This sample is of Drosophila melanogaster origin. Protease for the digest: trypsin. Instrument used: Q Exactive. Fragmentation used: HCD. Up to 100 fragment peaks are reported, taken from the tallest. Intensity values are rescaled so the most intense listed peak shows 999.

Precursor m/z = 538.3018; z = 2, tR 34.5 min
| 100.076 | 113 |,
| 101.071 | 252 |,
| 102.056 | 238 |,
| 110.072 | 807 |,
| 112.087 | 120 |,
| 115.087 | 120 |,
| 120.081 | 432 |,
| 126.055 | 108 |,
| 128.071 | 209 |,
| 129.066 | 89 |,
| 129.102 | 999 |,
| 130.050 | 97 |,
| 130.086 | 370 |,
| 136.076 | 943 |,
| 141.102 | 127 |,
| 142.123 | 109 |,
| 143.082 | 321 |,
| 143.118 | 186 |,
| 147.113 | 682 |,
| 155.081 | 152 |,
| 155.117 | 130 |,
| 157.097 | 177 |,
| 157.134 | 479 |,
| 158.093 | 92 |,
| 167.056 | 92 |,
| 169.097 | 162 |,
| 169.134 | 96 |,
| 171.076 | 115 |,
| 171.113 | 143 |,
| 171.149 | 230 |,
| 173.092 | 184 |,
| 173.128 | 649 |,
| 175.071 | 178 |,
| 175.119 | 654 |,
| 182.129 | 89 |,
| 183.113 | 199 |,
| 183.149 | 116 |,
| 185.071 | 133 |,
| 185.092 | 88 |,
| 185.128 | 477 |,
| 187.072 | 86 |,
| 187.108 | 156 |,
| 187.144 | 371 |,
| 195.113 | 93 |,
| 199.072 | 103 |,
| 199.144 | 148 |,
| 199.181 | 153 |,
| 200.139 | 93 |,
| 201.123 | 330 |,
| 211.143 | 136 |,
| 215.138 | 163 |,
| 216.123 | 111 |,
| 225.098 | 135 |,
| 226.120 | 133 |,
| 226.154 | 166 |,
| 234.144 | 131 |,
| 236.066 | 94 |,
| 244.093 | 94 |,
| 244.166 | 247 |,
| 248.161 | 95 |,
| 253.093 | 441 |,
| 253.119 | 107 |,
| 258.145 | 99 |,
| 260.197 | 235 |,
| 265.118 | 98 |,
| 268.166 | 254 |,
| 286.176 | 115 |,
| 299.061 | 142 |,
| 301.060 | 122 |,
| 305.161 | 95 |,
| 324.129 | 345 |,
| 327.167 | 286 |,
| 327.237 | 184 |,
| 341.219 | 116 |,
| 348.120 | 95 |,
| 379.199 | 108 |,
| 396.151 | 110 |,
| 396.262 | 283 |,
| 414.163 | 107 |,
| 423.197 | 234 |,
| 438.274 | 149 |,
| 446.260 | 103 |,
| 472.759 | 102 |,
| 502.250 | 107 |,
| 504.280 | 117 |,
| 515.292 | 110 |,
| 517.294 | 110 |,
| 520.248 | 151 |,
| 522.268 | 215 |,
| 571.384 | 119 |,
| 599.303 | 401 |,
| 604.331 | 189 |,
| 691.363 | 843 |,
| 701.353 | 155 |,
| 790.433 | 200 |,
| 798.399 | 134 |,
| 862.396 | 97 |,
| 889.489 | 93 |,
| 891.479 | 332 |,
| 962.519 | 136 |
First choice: LATVSSAGEIK (confidence 0.99)
Modifications: none | Chemical formula: C46H82N12O17 | Monoisotopic mass: 1074.5921 Da | Error: -2.8 ppm | Share of listed intensity explained: 28% | Backbone bonds with an ion: 9 of 10 | Specificity: one end was not made by the enzyme
Assigned peaks:
  102.056 imm E
  129.102 y_1-H2O
  130.086 y_1-NH3
  147.113 y_1
  157.134 a_2
  185.128 b_2
  260.197 y_2
  268.166 b_3-H2O
  286.176 b_3
  446.260 y_4
  472.759 y_10-H2O^2+
  517.294 y_5
  604.331 y_6
  691.363 y_7
  790.433 y_8
  798.399 b_9-H2O
  891.479 y_9
  962.519 y_10